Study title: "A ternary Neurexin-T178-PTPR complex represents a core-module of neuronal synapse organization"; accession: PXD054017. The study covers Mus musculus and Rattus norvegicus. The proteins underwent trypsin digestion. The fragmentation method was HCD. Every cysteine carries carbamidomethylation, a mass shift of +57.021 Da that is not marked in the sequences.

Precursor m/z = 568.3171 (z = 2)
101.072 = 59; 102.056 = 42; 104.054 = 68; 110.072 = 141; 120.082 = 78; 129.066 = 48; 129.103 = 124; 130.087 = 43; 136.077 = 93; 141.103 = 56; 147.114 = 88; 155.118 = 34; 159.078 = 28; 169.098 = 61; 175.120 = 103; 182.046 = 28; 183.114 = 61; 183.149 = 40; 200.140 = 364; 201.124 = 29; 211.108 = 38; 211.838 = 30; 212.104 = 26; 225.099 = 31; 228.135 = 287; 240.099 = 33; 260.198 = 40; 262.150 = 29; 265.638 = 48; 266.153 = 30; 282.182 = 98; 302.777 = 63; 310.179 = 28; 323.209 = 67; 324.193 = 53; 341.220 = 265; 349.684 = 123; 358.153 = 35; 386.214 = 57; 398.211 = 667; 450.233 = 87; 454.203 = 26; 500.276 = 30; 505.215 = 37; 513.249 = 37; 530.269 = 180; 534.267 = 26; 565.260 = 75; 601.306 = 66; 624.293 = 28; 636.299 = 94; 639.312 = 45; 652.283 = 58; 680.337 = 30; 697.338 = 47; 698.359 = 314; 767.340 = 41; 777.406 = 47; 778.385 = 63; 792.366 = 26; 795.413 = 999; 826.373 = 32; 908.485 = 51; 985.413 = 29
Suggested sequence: NLLPPAPGNSR
P(correct): 99%
Modifications: none
Mass error: +4.5 ppm
Share of listed intensity explained: 64%
Bonds covered: 7 of 10
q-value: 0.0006
Order taken from the database: N1-L2, P7-N9
Identified fragments:
101.072 = 59 unassigned; 102.056 = 42 unassigned; 104.054 = 68 unassigned; 110.072 = 141 unassigned; 120.082 = 78 unassigned; 129.066 = 48 unassigned; 129.103 = 124 unassigned; 130.087 = 43 unassigned; 136.077 = 93 unassigned; 141.103 = 56 internal PA-CO; 147.114 = 88 unassigned; 155.118 = 34 unassigned; 159.078 = 28 unassigned; 169.098 = 61 internal PA; 175.120 = 103 y1; 182.046 = 28 unassigned; 183.114 = 61 unassigned; 183.149 = 40 unassigned; 200.140 = 364 a2; 201.124 = 29 unassigned; 211.108 = 38 b2-NH3; 211.838 = 30 unassigned; 212.104 = 26 unassigned; 225.099 = 31 unassigned; 228.135 = 287 b2; 240.099 = 33 unassigned; 260.198 = 40 unassigned; 262.150 = 29 y2; 265.638 = 48 y5 2+; 266.153 = 30 unassigned; 282.182 = 98 unassigned; 302.777 = 63 unassigned; 310.179 = 28 unassigned; 323.209 = 67 b3-H2O; 324.193 = 53 b3-NH3; 341.220 = 265 b3; 349.684 = 123 y7 2+; 358.153 = 35 unassigned; 386.214 = 57 unassigned; 398.211 = 667 y8 2+; 450.233 = 87 unassigned; 454.203 = 26 unassigned; 500.276 = 30 unassigned; 505.215 = 37 unassigned; 513.249 = 37 y5-NH3; 530.269 = 180 y5; 534.267 = 26 internal PPAPGN; 565.260 = 75 unassigned; 601.306 = 66 y6; 624.293 = 28 unassigned; 636.299 = 94 unassigned; 639.312 = 45 unassigned; 652.283 = 58 unassigned; 680.337 = 30 unassigned; 697.338 = 47 unassigned; 698.359 = 314 y7; 767.340 = 41 unassigned; 777.406 = 47 y8-H2O; 778.385 = 63 y8-NH3; 792.366 = 26 unassigned; 795.413 = 999 y8; 826.373 = 32 unassigned; 908.485 = 51 unassigned; 985.413 = 29 unassigned